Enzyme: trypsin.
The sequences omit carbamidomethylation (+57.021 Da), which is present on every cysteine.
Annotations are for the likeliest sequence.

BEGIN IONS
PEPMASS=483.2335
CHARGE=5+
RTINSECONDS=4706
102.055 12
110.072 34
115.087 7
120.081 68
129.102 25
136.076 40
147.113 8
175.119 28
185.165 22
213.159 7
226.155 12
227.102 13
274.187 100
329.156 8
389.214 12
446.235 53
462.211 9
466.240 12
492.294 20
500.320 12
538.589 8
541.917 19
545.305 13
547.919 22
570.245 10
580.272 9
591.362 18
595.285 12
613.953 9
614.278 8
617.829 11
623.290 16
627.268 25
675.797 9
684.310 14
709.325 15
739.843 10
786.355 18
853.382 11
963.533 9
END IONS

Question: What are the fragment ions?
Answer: y(1)+ +R 175.12, y(2)+ +V 274.19, y(3)+ +D 389.21, y(4)+ +G 446.24, y(5)+ +V 545.31, b(3)+ +RGD 329.16, b(5)+ +FF 623.29, b(6)+ +Y 786.36, b(7)++ +H 462.21, b(9)++ +SE 570.25, b(10)++ +N 627.27, b(11)++ +P 675.80, b(12)++ +K 739.84, b(13)+++ +Y 547.92, b(14)+++ +P 580.27, internal PK 226.16, internal PE 227.10, immonium E 102.06, immonium H 110.07, immonium F 120.08, immonium Y 136.08

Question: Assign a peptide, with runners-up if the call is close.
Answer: RGDFFYHSENPKYPEVGDVR
Probability: 99%
Other contenders: none found
Apparently also in the isolation window: AHLVAVFNEYQR [z=3] - y(3)+ 466.24, b(5)+ 492.29, b(6)+ 591.36, y(4)+ 595.29, y(5)+ 709.33